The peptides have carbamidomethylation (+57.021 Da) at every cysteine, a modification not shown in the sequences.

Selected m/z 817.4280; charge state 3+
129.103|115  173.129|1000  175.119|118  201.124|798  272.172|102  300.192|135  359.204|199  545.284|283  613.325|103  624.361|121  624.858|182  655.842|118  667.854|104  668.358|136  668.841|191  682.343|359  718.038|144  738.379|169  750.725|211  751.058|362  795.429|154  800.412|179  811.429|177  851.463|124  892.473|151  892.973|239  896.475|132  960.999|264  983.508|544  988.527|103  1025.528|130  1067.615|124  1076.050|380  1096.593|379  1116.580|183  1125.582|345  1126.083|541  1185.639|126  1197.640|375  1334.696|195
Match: TVVTEHALHQHTISTLHWSPR - 99%
Mods: none
Calculated mass: 2449.2615 Da
Explained intensity: 89%
Source protein: Gem-associated protein 5 (GEMIN5, Q8TEQ6)
Residues: 100-120
Taxon: Homo sapiens
Observed mass: 2449.262 Da
Order not fixed by the main ion series: T1-V2
What each peak is:
- 173.13: a2+
- 175.12: y1+
- 201.12: b2+
- 272.17: y2+
- 300.19: b3+
- 359.20: y3+
- 545.28: y4+
- 667.85: y11++
- 668.36: y11++ M+1
- 668.84: b12-H2O++
- 682.34: y5+
- 738.38: b7+
- 750.73: y19+++
- 751.06: y19+++ M+1
- 795.43: y6+
- 800.41: y13++
- 811.43: parent-H2O+++
- 851.46: b8+
- 892.47: y15++
- 892.97: y15++ M+1
- 896.48: y7+
- 961.00: y16++
- 983.51: y8+
- 988.53: b9+
- 1025.53: y17++
- 1076.05: y18++
- 1096.59: y9+
- 1116.58: b10+
- 1125.58: y19++
- 1126.08: y19++ M+1
- 1197.64: y10+
- 1334.70: y11+

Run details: The biological material was derived from Homo sapiens. Enzyme: trypsin. Which fragmentation method? HCD.